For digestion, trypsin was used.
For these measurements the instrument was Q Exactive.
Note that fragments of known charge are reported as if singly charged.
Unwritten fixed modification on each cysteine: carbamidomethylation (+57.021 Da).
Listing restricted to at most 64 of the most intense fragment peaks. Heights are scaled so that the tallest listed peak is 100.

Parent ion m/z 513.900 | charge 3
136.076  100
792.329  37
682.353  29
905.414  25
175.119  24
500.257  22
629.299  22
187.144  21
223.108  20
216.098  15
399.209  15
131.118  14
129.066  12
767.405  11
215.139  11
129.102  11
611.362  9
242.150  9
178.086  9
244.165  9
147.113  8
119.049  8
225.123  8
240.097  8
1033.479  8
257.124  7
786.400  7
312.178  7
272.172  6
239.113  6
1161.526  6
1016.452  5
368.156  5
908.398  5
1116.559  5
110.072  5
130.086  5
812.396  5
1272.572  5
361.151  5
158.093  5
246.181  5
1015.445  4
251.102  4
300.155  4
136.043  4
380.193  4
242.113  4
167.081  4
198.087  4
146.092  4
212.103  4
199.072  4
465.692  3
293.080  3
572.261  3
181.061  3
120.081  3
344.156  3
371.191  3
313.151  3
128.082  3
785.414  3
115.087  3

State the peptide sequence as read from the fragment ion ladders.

The precursor is at m/z 513.900, its charge is 3+, and its neutral mass is 1538.678 Da.

y series | from C-terminus | start H2O + H+ (19.018):
y1 175.119: +156.101 = R
y2 312.178: +137.059 = H
y3 399.209: +87.031 = S
y4 500.257: +101.048 = T
y5 629.299: +129.042 = E
y6 792.329: +163.030 = M(+31.99)
y7 905.414: +113.085 = L/I
y8 1033.479: +128.065 = Q
y9 1161.526: +128.047 = Q
From the last y ion to the whole peptide (MH+): 378.16 = residues left unassigned

What the steps support is <gap 378.16>QQLM(diox)ETSHR; they leave the rest open. Read L as L or I.

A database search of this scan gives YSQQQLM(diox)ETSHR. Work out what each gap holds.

Gap 378.16 -> YSQ (378.154)
The whole peptide comes to 1538.678 Da, against 1538.678 measured.

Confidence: 0.90
Fragment assignments:
y1: 175.119
y2: 312.178
y3: 399.209
y4: 500.257
y5: 629.299
y6: 792.329
y7: 905.414
y8: 1033.479
y9: 1161.526
b2: 251.102
y1-NH3: 158.093
y8-NH3: 1016.452
y9-H2O(2+): 572.261
y10-NH3: 1272.572
b3-H2O: 361.151
a2: 223.108
internal SQ-H2O: 198.087
internal SQ: 216.098
internal QL: 242.150
internal QQ: 257.124
internal M(diox)E: 293.080
internal SQQ: 344.156
imm H: 110.072
imm Y: 136.076